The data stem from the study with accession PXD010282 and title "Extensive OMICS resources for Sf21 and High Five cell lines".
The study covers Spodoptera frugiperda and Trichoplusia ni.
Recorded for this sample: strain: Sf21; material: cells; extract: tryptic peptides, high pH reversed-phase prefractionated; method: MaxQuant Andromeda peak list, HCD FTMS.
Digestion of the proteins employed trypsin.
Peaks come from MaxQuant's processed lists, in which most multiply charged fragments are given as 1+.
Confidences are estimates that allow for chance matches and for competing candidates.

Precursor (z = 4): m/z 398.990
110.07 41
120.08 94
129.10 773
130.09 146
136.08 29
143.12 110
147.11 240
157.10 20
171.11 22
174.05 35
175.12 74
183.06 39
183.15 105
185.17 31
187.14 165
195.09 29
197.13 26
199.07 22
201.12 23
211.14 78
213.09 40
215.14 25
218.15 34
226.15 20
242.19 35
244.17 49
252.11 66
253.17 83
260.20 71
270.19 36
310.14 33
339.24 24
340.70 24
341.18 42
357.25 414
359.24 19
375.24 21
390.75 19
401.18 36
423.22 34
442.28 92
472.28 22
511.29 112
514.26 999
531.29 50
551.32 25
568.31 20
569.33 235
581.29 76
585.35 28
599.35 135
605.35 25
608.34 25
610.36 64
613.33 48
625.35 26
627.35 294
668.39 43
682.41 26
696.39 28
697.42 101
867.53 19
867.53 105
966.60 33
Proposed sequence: LREDIVGLKPDPLK (99%)
Modified residues: none | Molecular formula: C72H125N19O21 | Theoretical neutral mass: 1591.9297 Da | Share of listed intensity explained: 74% | Bonds covered: 10 of 13 | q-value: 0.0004
Ions assigned:
y1-18	129.10
y1-17	130.09
int(GL-28)	143.12
y1	147.11
int(VG)	157.10
int(GL)	171.11
int(PL-28)	183.15
int(PL)	211.14
int(PD)	213.09
int(KP)	226.15
y2-18	242.19
b2-17	253.17
y2	260.20
b2	270.19
int(PDP)	310.14
y3-18	339.24
y6-17^2+	340.70
int(KPD)	341.18
y3	357.25
int(RED)	401.18
int(PDPL)	423.22
y4	472.28
b4	514.26
y5-18	551.32
y5	569.33
a5	599.35
b5	627.35
y6	697.42
y8	867.53
y9	966.60